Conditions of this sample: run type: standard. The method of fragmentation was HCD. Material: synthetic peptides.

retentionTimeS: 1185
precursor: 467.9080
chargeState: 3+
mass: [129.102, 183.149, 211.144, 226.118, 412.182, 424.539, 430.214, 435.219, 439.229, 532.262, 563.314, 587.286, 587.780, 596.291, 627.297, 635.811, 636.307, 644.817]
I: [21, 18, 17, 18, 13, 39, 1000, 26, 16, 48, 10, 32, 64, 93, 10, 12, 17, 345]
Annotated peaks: y4 at 435.219 | y5 +K at 563.314 | y7(2+) +QW at 439.229 | y9(2+) +AD at 532.262 | y10(2+) +Q at 596.291 | y11(2+) +P at 644.817 | y11(3+) at 430.214 | b2 +IP at 211.144 | y1-18 at 129.102 | y10-18(2+) at 587.286 | y10-17(2+) at 587.780 | y11-18(2+) at 635.811 | a2 at 183.149 | PQAD internal at 412.182 | y11-18(2+) iso1 at 636.307
Match: IPQADQWKSSNK - high
Mods: none
Calculated monoisotopic mass: 1400.7048 Da
Share of listed intensity explained: 96%
Bond coverage: 6 of 11
Neutral mass: 1400.702 Da
Order not shown by the fragments: A4-D5, Q6-W7, S9-K12